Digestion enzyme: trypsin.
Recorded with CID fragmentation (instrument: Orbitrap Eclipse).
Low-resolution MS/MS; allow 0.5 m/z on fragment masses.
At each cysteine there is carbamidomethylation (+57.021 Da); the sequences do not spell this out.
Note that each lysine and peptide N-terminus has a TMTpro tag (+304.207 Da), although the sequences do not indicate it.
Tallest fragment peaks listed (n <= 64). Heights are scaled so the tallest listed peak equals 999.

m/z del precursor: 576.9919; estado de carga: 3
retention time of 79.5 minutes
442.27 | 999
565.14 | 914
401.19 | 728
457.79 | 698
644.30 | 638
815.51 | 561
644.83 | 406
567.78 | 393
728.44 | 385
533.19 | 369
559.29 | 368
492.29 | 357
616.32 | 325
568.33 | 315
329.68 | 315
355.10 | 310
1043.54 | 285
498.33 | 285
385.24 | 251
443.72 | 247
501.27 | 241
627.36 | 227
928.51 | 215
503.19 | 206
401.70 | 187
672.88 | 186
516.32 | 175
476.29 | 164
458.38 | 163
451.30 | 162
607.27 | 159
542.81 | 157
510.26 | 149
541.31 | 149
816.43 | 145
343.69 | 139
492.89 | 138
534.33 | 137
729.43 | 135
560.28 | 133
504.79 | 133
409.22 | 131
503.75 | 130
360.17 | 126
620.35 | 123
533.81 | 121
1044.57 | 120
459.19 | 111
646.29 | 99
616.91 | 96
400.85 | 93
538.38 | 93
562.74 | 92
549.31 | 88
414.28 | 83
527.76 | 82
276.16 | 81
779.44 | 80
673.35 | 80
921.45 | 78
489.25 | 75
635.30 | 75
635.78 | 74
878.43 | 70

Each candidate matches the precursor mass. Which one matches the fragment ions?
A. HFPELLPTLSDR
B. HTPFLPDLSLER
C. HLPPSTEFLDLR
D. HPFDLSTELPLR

The answer is HPFDLSTELPLR, option D. Matched b and y ions: 9 for A, 3 for B, 5 for C and 15 for D.

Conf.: confident, 99%
Peak assignments: 343.69 is b3^2, 385.24 is y3, 401.19 is b4^2, 414.28 is a1, 442.27 is b1, 457.79 is b5^2, 492.29 is b6-H2O^2, 498.33 is y4, 501.27 is b6^2, 542.81 is b7-H2O^2, 607.27 is b8-H2O^2, 616.32 is b8^2, 627.36 is y5, 635.30 is y11-H2O^2, 644.30 is y11^2, 672.88 is b9^2, 728.44 is y6, 729.43 is y6 isotope, 815.51 is y7, 816.43 is y7 isotope, 928.51 is y8, 1043.54 is y9, 1044.57 is y9 isotope